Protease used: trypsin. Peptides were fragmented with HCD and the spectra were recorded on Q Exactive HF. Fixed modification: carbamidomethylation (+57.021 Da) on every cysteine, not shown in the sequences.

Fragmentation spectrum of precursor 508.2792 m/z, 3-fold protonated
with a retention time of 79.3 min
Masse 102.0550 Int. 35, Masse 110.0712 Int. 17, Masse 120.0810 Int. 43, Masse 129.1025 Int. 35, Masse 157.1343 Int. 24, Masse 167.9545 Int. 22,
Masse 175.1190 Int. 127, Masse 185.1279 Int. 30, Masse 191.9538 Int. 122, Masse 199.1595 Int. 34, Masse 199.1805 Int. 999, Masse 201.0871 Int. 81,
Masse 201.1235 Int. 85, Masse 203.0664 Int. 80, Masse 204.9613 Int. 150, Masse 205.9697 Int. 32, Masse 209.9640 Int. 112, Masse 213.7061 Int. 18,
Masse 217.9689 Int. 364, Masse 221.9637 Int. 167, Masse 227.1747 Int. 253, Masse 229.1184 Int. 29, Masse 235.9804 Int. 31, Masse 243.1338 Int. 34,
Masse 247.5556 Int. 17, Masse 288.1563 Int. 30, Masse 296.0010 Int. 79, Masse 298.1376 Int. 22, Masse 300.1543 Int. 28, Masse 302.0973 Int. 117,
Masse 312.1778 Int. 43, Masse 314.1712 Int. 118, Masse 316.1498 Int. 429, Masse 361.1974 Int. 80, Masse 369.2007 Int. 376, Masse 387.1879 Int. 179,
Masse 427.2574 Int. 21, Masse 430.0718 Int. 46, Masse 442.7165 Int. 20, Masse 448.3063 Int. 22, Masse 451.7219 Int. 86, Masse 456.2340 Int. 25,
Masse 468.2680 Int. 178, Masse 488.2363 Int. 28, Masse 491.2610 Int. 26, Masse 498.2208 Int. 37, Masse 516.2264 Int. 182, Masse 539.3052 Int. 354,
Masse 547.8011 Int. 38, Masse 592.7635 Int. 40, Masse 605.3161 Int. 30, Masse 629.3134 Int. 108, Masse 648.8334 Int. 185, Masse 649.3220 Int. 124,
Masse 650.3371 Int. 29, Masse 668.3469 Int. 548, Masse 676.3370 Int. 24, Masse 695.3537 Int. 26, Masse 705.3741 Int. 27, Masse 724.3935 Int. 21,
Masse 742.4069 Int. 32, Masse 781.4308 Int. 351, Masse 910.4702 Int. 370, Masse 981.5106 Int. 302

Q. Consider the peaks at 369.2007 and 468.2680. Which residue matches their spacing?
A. A gap of 99.0673 fits valine (V), residue mass 99.0684.

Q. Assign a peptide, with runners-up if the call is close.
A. IISDLAEIEAVGHR [confident, 99%]

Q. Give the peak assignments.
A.
- 175.1190: y1 +R
- 312.1778: y2 +H
- 369.2007: y3 +G
- 468.2680: y4 +V
- 539.3052: y5 +A
- 668.3469: y6 +E
- 781.4308: y7 +I
- 910.4702: y8 +E
- 981.5106: y9 +A
- 491.2610: y9^2+
- 547.8011: y10^2+ +L
- 605.3161: y11^2+ +D
- 648.8334: y12^2+ +S
- 705.3741: y13^2+ +I
- 227.1747: b2 +II
- 650.3371: y6-18
- 724.3935: b7-18
- 199.1805: a2
- 157.1343: internal LA-28
- 185.1279: internal LA
- 201.0871: internal AE
- 201.1235: internal IS
- 203.0664: internal SD
- 229.1184: internal DL
- 243.1338: internal EI
- 298.1376: internal ISD-18
- 300.1543: internal DLA
- 314.1712: internal LAE
- 316.1498: internal ISD
- 387.1879: internal SDLA
- 427.2574: internal LAEI
- 102.0550: immonium E
- 110.0712: immonium H

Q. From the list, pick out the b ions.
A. b2.

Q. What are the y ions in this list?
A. y1, y2, y3, y4, y5, y6, y7, y8, y9, y10, y11, y12 and y13.

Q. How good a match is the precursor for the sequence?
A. m/z (calc) = 508.2790; error = +0.4 ppm.